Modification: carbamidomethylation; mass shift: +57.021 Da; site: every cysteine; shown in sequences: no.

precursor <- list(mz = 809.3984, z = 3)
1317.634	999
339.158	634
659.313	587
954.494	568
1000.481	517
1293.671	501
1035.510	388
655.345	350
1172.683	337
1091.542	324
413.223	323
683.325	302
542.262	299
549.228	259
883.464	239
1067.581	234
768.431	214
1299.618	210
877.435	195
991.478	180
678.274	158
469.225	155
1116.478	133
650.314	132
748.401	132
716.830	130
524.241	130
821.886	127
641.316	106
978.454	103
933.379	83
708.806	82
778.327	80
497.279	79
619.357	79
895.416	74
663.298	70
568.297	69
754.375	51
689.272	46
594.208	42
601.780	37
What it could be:
  QLNAPLEEVDPEIADIIEHEK with an aluminium ion in place of three protons (+23.958 Da); the site is not settled	90%
Observed mass: 2425.173 Da
Assignments:
- 542.262: y4
- 568.297: int. PLEEV
- 619.357: b6-H2O
- 650.314: y11-H2O^2+
- 655.345: y5
- 663.298: int. PE(+23.96)IADI
- 683.325: int. PLEEVD
- 716.830: y12^2+
- 748.401: b7-H2O
- 768.431: y6
- 821.886: y14-H2O^2+
- 883.464: y7
- 895.416: y15^2+
- 954.494: y8
- 991.478: y17-H2O^2+
- 1000.481: y17^2+
- 1067.581: y9
- 1091.542: b10-H2O
- 1299.618: y11-H2O
- 1317.634: y11

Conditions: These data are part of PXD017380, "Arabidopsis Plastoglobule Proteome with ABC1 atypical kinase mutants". Material from Arabidopsis thaliana was analysed. Sample details: strain: Col-0; time: 2.5 weeks growth; medium: soil, 16 hour photoperiod. Peptides were produced with trypsin as the protease. The measurements were made on Q Exactive.